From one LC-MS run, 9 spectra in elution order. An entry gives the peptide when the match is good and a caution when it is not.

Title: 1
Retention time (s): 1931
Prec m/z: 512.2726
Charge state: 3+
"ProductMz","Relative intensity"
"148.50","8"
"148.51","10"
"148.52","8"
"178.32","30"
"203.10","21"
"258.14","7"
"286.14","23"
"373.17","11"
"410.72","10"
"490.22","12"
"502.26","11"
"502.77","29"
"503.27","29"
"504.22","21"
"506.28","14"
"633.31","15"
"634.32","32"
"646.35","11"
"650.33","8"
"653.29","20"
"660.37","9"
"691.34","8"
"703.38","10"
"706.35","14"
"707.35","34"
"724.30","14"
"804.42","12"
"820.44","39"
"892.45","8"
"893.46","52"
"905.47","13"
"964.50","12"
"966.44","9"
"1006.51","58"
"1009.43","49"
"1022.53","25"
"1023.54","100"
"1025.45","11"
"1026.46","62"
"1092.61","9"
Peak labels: {"y6": 660.37, "y10": 1092.61, "y13 2+": 703.38, "c8": 892.45, "y2-NH3": 258.14, "parent-H2O 3+": 506.28}
Call: EGQQVSFVATRGQK
Match confidence: 60%

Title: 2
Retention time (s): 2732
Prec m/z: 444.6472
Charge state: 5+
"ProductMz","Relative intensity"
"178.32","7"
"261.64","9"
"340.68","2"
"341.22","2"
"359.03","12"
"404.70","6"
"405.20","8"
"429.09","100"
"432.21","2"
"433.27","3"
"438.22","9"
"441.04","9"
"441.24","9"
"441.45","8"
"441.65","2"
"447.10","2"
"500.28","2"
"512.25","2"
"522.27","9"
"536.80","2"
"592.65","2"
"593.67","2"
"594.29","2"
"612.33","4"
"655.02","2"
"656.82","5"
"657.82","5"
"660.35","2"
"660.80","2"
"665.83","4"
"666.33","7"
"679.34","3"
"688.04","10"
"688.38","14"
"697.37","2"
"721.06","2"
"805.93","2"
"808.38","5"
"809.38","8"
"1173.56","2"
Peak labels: {"y13 3+": 500.28, "c4": 512.25, "c11 2+": 656.82, "c11 3+": 438.22, "c16 3+": 612.33, "c17 3+": 655.02, "c18 3+": 688.04, "parent-H2O 5+": 441.04, "parent-NH3 5+": 441.24, "parent-NH3 5+ M+1": 441.45, "parent-NH3 5+ M+2": 441.65, "c18 3+ M+1": 688.38}
Call: EDHLLINHEHGLLAKPQVR
Match confidence: 90%
Elemental formula: C98H159N31O28
Precursor mass error: +1.1 ppm
Explained intensity: 26%
Bond coverage: 6 of 18

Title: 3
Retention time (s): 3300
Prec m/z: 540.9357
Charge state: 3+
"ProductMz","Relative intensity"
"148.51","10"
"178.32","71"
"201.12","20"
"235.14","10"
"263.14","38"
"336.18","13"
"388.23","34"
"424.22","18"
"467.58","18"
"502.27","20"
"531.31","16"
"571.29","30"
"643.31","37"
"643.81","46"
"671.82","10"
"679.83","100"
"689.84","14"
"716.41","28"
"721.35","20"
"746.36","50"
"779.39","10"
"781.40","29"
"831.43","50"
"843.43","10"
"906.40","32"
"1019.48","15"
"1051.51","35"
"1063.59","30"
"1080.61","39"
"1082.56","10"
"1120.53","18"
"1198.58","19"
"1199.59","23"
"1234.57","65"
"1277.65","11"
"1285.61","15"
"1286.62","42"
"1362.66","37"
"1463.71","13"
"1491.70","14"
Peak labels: {"y12 2+": 679.83, "z3": 388.23, "z4": 502.27, "z6": 716.41, "z7": 831.43, "z9": 1051.51, "z10": 1198.58, "z11": 1285.61, "z11 2+": 643.31, "z12 2+": 671.82, "z13 2+": 721.35, "b2": 263.14, "c4": 424.22, "c5": 571.29, "c8": 906.40, "c9": 1019.48, "c10": 1120.53, "c11": 1234.57, "c12": 1362.66, "c13": 1491.70, "c13 2+": 746.36, "z10+H": 1199.59, "z11+H": 1286.62, "c3-H": 336.18, "a2": 235.14, "z11 2+ M+1": 643.81}
Call: YVGSFYGDLTNKEK
Match confidence: 99%
Elemental formula: C74H109N17O24
Precursor mass error: +1.3 ppm
Explained intensity: 73%
Bond coverage: 12 of 13

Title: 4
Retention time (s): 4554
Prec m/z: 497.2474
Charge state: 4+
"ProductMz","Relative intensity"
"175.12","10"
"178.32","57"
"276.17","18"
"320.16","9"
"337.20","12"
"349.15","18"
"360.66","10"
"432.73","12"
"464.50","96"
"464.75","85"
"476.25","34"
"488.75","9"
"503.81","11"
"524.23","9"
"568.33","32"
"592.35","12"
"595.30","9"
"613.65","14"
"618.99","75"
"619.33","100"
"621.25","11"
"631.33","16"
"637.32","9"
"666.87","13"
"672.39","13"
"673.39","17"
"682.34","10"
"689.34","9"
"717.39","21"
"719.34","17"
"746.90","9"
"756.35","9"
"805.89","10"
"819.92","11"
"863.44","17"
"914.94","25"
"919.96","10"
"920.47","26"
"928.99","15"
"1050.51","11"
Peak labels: {"y1": 175.12, "y16 3+": 595.30, "z15 2+": 819.92, "z17 2+": 919.96, "z17 3+": 613.65, "c3": 349.15, "c7": 756.35, "c12 2+": 631.33, "c15 2+": 805.89, "c17 2+": 914.94}
Call: MAEAAQHLVGVHDFSAFR
Match confidence: 90%
Elemental formula: C88H132N26O25S
Precursor mass error: +1.4 ppm
Explained intensity: 15%
Bond coverage: 7 of 17

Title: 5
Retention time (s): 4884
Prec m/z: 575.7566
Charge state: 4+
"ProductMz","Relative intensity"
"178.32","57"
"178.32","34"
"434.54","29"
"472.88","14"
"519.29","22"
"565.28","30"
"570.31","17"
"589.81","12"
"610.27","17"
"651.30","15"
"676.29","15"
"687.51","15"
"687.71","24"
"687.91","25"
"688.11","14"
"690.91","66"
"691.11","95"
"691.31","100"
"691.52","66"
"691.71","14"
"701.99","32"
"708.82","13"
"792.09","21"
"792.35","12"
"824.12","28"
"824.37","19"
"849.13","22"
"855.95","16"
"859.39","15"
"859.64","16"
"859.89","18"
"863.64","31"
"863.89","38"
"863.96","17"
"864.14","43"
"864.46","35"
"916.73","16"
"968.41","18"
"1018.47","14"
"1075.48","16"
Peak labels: {"y10 2+": 610.27, "z16 2+": 968.41}
Call: NPHDIELMMFAQANSEHC[Carbamidomethyl]R
Match confidence: 60%

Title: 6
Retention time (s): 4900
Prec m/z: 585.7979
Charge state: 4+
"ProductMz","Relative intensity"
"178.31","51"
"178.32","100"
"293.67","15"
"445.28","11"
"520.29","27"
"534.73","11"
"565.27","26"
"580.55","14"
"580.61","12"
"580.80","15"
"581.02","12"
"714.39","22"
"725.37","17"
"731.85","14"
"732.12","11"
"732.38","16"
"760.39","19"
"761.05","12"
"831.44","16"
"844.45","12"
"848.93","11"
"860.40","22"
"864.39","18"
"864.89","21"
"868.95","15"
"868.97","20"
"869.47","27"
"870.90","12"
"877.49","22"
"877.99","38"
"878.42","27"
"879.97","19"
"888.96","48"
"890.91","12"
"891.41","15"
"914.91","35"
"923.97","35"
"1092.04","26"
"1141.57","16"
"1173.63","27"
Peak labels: {"z12 2+": 725.37, "z14 2+": 831.44, "z15 2+": 888.96, "c4": 565.27, "c14 2+": 864.39, "c15 2+": 914.91, "c18 2+": 1092.04, "c14 2+ M+1": 864.89}
Call: HIHC[Carbamidomethyl]DVLYLDADEETLLKR
Match confidence: 90%
Elemental formula: C102H162N28O33S
Precursor mass error: +1.9 ppm
Explained intensity: 23%
Bond coverage: 6 of 18

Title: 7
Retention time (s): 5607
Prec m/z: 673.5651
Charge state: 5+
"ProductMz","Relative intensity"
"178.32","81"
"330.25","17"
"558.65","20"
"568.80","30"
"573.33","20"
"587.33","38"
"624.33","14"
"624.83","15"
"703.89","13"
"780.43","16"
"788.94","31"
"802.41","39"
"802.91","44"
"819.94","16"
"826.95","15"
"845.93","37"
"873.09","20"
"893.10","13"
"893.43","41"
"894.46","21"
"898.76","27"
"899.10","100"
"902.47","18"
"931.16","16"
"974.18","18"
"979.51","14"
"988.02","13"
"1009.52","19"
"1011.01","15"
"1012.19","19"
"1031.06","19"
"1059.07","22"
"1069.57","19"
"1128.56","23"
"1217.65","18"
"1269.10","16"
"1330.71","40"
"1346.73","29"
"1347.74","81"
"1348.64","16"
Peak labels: {"y16 2+": 802.41, "y17 2+": 845.93, "y18 2+": 902.47, "z12 2+": 624.33, "z18 2+": 894.46, "z20 2+": 979.51, "z30 3+": 974.18, "b17 3+": 558.65, "c3": 330.25, "c6": 573.33, "c21 2+": 1031.06, "c33 3+": 1069.57, "z12 2+ M+1": 624.83, "y16 2+ M+1": 802.91}
Call: ALKDGARPLDQAPGAVLSPADGAVSQLGPIEHGR
Match confidence: 90%
Elemental formula: C145H239N45O47
Precursor mass error: +5.8 ppm
Explained intensity: 29%
Bond coverage: 10 of 33

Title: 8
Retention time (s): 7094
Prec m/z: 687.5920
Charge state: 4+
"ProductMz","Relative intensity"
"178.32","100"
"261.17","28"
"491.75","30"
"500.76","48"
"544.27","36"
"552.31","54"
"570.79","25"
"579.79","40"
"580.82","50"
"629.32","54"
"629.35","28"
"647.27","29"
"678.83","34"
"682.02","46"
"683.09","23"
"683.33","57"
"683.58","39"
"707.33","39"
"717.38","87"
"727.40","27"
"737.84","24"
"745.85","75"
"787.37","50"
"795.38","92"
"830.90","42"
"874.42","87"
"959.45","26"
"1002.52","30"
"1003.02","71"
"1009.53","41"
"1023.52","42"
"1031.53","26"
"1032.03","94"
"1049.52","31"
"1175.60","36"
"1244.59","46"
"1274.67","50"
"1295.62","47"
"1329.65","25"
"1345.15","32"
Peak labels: {"y12 2+": 745.85, "y13 2+": 795.38, "y14 2+": 830.90, "y15 2+": 874.42, "z12 2+": 737.84, "z13 2+": 787.37, "z22 2+": 1244.59, "b9 2+": 500.76, "b10 2+": 544.27, "b11 2+": 579.79, "c2": 261.17, "c11": 1175.60, "c12": 1274.67, "c23 2+": 1295.62, "b9-H2O 2+": 491.75, "b11-H2O 2+": 570.79, "parent-H2O 4+": 683.09, "parent-NH3 4+": 683.33, "parent-NH3 4+ M+1": 683.58}
Call: SRDALQESLSAVMDNEADELELRR
Match confidence: 90%
Elemental formula: C111H187N35O44S
Precursor mass error: +7.2 ppm
Explained intensity: 48%
Bond coverage: 6 of 23

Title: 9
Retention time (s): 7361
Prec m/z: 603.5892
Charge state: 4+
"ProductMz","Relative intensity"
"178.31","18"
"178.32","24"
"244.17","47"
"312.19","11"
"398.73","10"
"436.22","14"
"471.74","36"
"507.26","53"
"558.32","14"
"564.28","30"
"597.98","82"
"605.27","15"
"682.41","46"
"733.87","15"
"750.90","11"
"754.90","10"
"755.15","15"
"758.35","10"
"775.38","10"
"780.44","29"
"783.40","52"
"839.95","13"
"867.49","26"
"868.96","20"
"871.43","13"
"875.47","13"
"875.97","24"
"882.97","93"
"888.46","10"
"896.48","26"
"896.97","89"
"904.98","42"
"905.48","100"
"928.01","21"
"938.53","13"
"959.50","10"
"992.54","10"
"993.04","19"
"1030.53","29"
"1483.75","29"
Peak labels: {"c6": 558.32, "c17 2+": 928.01, "c18 2+": 992.54, "c18 2+ M+1": 993.04}
Call: AALGIDKIDSWDTILKPENLAK
Match confidence: 60%
Apparently also in the isolation window: NQVMDGLLAANPIEVPK/3 at m/z 603.66, with y2 244.17, y6 682.41, b7 758.35, y8 867.49, b8 871.43, y9 938.53

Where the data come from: The sample: organism: Homo sapiens; method: Orbitrap Fusion Lumos, trypsin digest, EThcD. Cleavage enzyme: trypsin. Fragmentation = EThcD.